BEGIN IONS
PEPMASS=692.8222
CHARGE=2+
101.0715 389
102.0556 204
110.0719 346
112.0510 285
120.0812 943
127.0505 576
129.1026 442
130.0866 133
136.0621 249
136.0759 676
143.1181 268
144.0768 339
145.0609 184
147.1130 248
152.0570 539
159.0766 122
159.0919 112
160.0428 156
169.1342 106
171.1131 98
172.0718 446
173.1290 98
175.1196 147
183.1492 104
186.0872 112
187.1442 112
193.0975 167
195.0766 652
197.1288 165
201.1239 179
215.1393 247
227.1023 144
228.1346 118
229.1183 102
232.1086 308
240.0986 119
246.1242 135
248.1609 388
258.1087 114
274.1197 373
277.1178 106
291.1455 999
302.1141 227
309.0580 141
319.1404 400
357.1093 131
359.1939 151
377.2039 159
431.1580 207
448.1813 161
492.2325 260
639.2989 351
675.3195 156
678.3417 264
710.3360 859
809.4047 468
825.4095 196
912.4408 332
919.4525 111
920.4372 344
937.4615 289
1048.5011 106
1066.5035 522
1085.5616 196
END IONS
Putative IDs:
  (cam)-NFEQVAFDETK, probability 75%
Precursor neutral mass: 1383.630 Da
Annotation: 147.1130 (y1 +K), 248.1609 (y2 +T), 377.2039 (y3 +E), 492.2325 (y4 +D), 639.2989 (y5 +F), 710.3360 (y6 +A), 809.4047 (y7 +V), 937.4615 (y8 +Q), 1066.5035 (y9 +E), 172.0718 (b1 +(cam)-N), 319.1404 (b2 +F), 448.1813 (b3 +E), 129.1026 (y1-H2O), 130.0866 (y1-NH3), 359.1939 (y3-H2O), 919.4525 (y8-H2O), 920.4372 (y8-NH3), 1048.5011 (y9-H2O), 302.1141 (b2-NH3), 431.1580 (b3-NH3), 144.0768 (a1), 291.1455 (a2), 143.1181 (internal VA-CO), 171.1131 (internal VA), 228.1346 (internal QV), 240.0986 (internal EQ-H2O), 258.1087 (internal EQ), 277.1178 (internal FE), 101.0715 (imm. Q), 102.0556 (imm. E), 120.0812 (imm. F)

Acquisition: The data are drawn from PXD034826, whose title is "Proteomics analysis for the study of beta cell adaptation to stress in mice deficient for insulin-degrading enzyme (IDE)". Organism of origin: Mus musculus. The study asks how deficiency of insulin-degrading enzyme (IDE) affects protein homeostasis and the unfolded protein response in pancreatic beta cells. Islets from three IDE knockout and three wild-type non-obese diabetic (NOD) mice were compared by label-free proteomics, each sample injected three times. Sample details: strain: NOD; material: pancreatic islets. The sample was digested using trypsin. Acquisition instrument: timsTOF. These are deconvoluted peaks, so an ion of higher charge, the precursor included, can appear at its 1+ m/z.